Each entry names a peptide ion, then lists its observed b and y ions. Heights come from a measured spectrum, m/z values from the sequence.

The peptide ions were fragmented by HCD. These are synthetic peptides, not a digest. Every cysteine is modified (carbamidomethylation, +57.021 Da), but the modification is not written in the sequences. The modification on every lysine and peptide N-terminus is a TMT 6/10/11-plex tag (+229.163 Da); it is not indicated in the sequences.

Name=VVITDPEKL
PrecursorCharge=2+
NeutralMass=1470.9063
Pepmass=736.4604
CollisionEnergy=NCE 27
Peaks
[329.239, 25] [b1]
[428.307, 19] [b2]
[489.360, 8] [y2]
[541.391, 13] [b3]
[642.439, 6] [b4]
[670.913, 16] [b8 2+]
[715.455, 100] [y4]
[757.466, 91] [b5]
[830.482, 5] [y5]
[931.530, 9] [y6]
[1044.614, 7] [y7]
[1143.682, 11] [y8]

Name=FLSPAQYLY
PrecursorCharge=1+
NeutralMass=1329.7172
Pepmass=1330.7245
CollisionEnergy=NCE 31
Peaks
[377.239, 40] [b1]
[490.323, 56] [b2]
[577.355, 100] [b3]
[586.287, 1] [y4]
[674.407, 3] [b4]
[745.445, 33] [b5]
[754.377, 10] [y6]
[841.409, 3] [y7]
[873.503, 69] [b6]
[1036.567, 52] [b7]
[1149.651, 28] [b8]

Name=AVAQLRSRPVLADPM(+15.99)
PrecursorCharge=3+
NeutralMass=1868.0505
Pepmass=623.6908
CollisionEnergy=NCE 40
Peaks
[166.053, 44] [y1]
[263.106, 100] [y2]
[301.207, 31] [b1]
[400.276, 50] [b2]
[434.782, 12] [b6 2+]
[471.313, 37] [b3]
[556.349, 19] [b8 2+]
[599.371, 44] [b4]
[604.875, 6] [b9 2+]
[710.951, 12] [b11 2+]
[712.456, 12] [b5]
[746.470, 12] [b12 2+]
[803.983, 25] [b13 2+]

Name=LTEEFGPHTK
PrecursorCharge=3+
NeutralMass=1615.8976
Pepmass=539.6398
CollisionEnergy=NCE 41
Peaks
[307.695, 19] [y3 2+]
[343.254, 23] [b1]
[356.221, 7] [y4 2+]
[376.276, 45] [y1]
[384.732, 8] [y5 2+]
[444.302, 19] [b2]
[458.266, 6] [y6 2+]
[477.323, 100] [y2]
[570.798, 3] [b8 2+]
[573.345, 47] [b3]
[614.382, 34] [y3]
[621.322, 2] [b9 2+]
[637.833, 2] [y9 2+]
[702.387, 87] [b4]
[711.435, 11] [y4]
[768.457, 10] [y5]
[849.456, 19] [b5]
[906.477, 47] [b6]
[915.525, 3] [y6]